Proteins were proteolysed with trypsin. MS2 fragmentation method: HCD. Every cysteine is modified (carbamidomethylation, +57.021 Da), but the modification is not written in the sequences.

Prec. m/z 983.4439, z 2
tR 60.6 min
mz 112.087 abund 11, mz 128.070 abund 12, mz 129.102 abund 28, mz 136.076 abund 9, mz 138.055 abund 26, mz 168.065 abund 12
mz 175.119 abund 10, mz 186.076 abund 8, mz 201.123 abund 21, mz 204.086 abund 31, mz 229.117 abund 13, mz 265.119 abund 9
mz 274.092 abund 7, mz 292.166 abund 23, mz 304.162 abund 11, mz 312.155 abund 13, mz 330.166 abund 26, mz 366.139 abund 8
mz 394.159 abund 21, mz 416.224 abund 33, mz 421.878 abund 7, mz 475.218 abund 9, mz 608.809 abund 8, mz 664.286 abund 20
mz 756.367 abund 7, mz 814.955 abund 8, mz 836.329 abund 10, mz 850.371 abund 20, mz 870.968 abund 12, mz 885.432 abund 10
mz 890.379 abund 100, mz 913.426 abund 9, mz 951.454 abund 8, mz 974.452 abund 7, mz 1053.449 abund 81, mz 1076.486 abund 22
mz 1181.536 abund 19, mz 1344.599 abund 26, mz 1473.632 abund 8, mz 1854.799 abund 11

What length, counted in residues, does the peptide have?
The peptide has 16 residues.

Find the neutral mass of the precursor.
M = (m/z − 1.00728) × 2 = 1964.873 Da.

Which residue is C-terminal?
Arginine (R)

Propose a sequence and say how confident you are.
DITYEYKYPEGSSEER (99%)

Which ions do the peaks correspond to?
y1: 175.119
y2: 304.162
y6: 664.286
y8: 890.379
y9: 1053.449
y10: 1181.536
y11: 1344.599
y12: 1473.632
b2: 229.117
b3: 330.166
b7: 913.426
b8: 1076.486
b3-H2O: 312.155
b4-H2O: 475.218
a2: 201.123
a7: 885.432
internal-TY: 265.119
internal-YK: 292.166
internal-TYE: 394.159
imm(R-NH3): 112.087
imm(Y): 136.076

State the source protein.
Protein-glutamine gamma-glutamyltransferase 4 (TGM4, P49221), residues 433 to 448.